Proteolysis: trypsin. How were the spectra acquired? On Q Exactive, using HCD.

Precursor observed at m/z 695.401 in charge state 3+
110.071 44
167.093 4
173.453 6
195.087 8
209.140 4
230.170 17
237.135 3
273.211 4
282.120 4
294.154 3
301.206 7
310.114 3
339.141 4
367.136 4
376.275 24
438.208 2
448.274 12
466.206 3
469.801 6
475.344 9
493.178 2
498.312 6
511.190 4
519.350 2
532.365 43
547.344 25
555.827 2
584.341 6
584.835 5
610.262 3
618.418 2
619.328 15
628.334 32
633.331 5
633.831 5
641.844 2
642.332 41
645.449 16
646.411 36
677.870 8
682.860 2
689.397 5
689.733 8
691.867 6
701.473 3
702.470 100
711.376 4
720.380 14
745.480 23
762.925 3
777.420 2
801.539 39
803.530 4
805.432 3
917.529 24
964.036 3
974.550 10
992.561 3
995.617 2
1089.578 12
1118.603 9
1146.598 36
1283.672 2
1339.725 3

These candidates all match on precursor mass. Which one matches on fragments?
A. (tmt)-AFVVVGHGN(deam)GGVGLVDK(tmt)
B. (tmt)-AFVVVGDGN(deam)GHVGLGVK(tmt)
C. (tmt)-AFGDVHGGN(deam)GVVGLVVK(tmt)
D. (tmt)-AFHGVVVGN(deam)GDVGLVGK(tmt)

(tmt)-AFVVVGDGN(deam)GHVGLGVK(tmt), option B.

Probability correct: 99%
Ions assigned: {"376.275": "y1", "475.344": "y2", "532.365": "y3", "645.449": "y4", "702.470": "y5", "801.539": "y6", "469.801": "y7²⁺", "995.617": "y8", "498.312": "y8²⁺", "555.827": "y9²⁺", "584.341": "y10²⁺", "641.844": "y11²⁺", "1339.725": "y12", "301.206": "b1", "448.274": "b2", "547.344": "b3", "646.411": "b4", "745.480": "b5", "917.529": "b7", "974.550": "b8", "1089.578": "b9", "1146.598": "b10", "642.332": "b11²⁺", "691.867": "b12²⁺", "720.380": "b13²⁺", "805.432": "b15²⁺", "633.331": "b11-H2O²⁺", "682.860": "b12-H2O²⁺", "711.376": "b13-H2O²⁺", "273.211": "a1", "519.350": "a3", "618.418": "a4", "1118.603": "a10", "689.397": "p-H2O³⁺", "167.093": "int GH-CO", "195.087": "int GH", "209.140": "int HV-CO", "237.135": "int HV", "294.154": "int GHV", "310.114": "int N(deam)GH", "367.136": "int GN(deam)GH", "110.071": "immonium H", "230.170": "tag ion", "633.831": "b11-H2O²⁺ iso1", "689.733": "p-H2O³⁺ iso1"}